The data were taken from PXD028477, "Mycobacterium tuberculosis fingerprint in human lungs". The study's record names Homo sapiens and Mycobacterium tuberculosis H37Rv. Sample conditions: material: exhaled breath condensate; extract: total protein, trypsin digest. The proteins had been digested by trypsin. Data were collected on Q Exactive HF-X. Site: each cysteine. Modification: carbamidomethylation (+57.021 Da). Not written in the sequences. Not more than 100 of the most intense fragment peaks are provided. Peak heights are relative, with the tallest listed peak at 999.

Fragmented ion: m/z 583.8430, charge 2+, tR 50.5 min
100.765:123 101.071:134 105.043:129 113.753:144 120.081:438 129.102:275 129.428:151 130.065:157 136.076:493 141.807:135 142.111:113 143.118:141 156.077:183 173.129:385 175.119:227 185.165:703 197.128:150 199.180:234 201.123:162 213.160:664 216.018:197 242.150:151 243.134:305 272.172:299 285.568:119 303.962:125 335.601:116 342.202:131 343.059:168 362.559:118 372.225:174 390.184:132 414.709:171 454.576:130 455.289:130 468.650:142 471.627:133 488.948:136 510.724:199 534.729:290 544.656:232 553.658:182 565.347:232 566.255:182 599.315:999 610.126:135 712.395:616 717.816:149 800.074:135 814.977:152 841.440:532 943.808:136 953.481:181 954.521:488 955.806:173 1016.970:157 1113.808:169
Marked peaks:
175.119 y1 +R
272.172 y2 +P
599.315 y5 +PTE
712.395 y6 +L
841.440 y7 +E
954.521 y8 +L
213.160 b2 +VL
455.289 b4 +LE
185.165 a2
Candidate: VLLELPTEPR - 0.99
Modified residues: none | Chemical formula: C53H91N13O16 | Precursor mass error: +0.7 ppm | Intensity explained: 35% | Source protein: Conserved protein (Rv3079c, I6XG43) | Protein's organism: Mycobacterium tuberculosis | Neutral mass: 1165.671 Da